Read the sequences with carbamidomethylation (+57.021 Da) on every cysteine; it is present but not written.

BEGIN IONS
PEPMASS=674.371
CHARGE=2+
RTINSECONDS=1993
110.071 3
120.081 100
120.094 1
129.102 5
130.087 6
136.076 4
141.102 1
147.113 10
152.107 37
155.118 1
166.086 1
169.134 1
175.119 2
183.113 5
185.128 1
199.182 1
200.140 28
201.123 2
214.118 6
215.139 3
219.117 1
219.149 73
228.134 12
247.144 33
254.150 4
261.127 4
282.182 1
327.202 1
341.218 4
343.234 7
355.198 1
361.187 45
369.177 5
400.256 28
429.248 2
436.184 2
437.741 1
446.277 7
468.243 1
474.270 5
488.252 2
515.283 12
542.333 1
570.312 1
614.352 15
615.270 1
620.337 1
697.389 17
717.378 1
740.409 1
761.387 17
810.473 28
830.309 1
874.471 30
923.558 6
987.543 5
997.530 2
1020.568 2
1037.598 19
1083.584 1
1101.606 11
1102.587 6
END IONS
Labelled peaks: 120.08 Imm-F, 129.10 y1-H2O, 130.09 y1-NH3, 147.11 y1, 200.14 NI-CO internal, 214.12 VN internal, 219.15 a2, 228.13 NI internal, 247.14 b2, 254.15 GK(+68.03) internal, 261.13 LM(+15.99) internal, 327.20 VNI internal, 341.22 NIL internal, 343.23 y2, 361.19 b3, 369.18 DGK(+68.03) internal, 400.26 y3, 437.74 y7^2+, 446.28 a4, 468.24 VDGK(+68.03) internal, 474.27 b4, 488.25 NILM(+15.99) internal, 515.28 y4, 614.35 y5, 697.39 y6-CH4SO, 761.39 y6, 810.47 y7-CH4SO, 874.47 y7, 923.56 y8-CH4SO, 1037.60 y9-CH4SO, 1083.58 y9-H2O, 1101.61 y9
Ranked matches: {"FVNILM(+15.99)VDGK(+68.03)K": "99%"}
Modified residues: oxidation on M6 and crotonylation on K10
Formula: C62H102N14O17S
Monoisotopic mass: 1346.7268 Da
Matched intensity: 85%
Bonds covered: 9 of 10
From protein: Small ribosomal subunit protein uS7 (rpsG, P66607)
Location: 26-36
Protein's organism: Escherichia coli
Measured neutral mass: 1346.727 Da
Residues the ladder does not order: F1-V2

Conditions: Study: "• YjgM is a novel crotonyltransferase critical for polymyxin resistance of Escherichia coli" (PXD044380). Species sampled: Escherichia coli. Digestion enzyme: trypsin. Data were collected with HCD fragmentation on Q Exactive.